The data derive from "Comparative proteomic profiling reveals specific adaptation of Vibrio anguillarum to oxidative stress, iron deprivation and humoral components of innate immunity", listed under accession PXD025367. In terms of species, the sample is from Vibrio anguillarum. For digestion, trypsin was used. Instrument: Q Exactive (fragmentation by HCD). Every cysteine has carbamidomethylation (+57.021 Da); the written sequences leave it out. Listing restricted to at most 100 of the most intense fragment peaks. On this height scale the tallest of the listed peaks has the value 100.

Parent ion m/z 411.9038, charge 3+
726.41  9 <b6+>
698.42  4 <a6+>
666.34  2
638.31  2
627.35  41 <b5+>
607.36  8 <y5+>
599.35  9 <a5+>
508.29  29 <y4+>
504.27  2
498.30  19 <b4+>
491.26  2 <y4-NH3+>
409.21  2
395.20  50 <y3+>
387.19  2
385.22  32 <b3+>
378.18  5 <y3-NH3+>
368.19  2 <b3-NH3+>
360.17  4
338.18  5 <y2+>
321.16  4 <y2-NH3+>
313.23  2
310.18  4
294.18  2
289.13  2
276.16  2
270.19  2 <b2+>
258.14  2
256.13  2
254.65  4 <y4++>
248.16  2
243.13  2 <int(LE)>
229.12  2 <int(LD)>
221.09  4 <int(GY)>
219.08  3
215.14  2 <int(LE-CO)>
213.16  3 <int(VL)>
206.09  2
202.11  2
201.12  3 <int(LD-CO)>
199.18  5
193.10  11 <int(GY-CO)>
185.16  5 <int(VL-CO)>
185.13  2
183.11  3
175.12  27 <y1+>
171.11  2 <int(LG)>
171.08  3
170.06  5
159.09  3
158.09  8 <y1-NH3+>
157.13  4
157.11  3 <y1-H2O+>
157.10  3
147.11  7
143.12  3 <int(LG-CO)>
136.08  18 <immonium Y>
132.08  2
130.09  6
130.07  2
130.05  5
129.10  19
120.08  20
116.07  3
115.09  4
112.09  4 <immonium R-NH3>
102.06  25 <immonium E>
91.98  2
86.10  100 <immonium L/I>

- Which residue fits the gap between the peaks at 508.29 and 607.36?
  The gap amounts to 99.07; the matching residue is valine (V) at residue mass 99.07.

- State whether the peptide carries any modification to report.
  Negative.

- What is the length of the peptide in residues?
  10 residues.

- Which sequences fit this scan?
  RLDLEVLGYR - 99%

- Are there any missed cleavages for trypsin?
  The chain stayed uncut after R1, which makes 1.

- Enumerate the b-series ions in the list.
  b2, b3, b4, b5 and b6.

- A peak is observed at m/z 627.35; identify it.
  mz=627.35; ion=b5+; description=the first 5 residues (RLDLE), charge 1+